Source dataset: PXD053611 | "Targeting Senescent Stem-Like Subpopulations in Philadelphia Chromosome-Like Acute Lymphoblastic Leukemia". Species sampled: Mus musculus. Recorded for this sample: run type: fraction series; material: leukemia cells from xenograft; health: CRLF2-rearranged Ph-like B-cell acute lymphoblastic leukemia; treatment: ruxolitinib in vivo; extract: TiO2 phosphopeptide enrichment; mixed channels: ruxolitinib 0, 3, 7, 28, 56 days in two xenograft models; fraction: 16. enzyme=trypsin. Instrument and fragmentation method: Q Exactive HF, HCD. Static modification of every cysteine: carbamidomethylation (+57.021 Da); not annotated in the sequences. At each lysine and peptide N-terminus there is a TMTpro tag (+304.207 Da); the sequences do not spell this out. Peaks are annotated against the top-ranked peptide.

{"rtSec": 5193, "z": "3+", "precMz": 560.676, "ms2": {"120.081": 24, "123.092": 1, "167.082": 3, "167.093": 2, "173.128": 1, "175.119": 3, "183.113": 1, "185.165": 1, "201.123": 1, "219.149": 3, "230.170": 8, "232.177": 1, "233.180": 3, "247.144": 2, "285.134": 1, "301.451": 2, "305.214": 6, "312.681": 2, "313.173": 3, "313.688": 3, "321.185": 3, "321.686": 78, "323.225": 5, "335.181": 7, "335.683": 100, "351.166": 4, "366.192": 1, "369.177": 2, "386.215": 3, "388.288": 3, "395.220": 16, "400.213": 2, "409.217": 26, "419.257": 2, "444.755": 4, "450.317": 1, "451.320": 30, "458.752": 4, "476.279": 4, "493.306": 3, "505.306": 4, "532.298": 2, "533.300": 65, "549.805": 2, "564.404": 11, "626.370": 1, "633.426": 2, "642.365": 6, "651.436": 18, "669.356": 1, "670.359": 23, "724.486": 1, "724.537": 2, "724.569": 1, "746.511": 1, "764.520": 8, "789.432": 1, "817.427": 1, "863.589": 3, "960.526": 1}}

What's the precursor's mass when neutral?
1679.006 Da, calculated as (m/z − 1.00728) × 3.

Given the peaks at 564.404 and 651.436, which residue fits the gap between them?
Subtraction gives 87.032, which matches the residue mass of serine (S) (87.032).

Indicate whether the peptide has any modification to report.
No, none to report.

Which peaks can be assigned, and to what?
| m/z | ion |
|---|---|
| 451.320 | y1 +K |
| 564.404 | y2 +I |
| 651.436 | y3 +S |
| 764.520 | y4 +I |
| 863.589 | y5 +V |
| 419.257 | b1 +N |
| 476.279 | b2 +G |
| 533.300 | b3 +G |
| 670.359 | b4 +H |
| 335.683 | b4 2+ |
| 817.427 | b5 +F |
| 409.217 | b5 2+ |
| 458.752 | b6 2+ +V |
| 633.426 | y3-H2O |
| 746.511 | y4-H2O |
| 400.213 | b5-H2O 2+ |
| 549.805 | b8-H2O 2+ |
| 505.306 | a3 |
| 642.365 | a4 |
| 789.432 | a5 |
| 173.128 | int(IS-CO) |
| 183.113 | int(IS-H2O) |
| 201.123 | int(IS) |
| 219.149 | int(FV-CO) |
| 247.144 | int(FV) |
| 285.134 | int(HF) |
| 120.081 | imm(F) |
| 305.214 | cleaved tag |

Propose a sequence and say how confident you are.
NGGHFVISIK (confidence 99%)

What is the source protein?
rRNA 2'-O-methyltransferase fibrillarin (Fbl, P35550), residues 262 to 271.

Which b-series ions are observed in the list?
b1, b2, b3, b4, b5 and b6.

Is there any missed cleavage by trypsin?
Zero.

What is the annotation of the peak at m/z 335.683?
The ion at m/z 335.683 is b4 2+, corresponding to the first 4 residues (NGGH), charge 2+.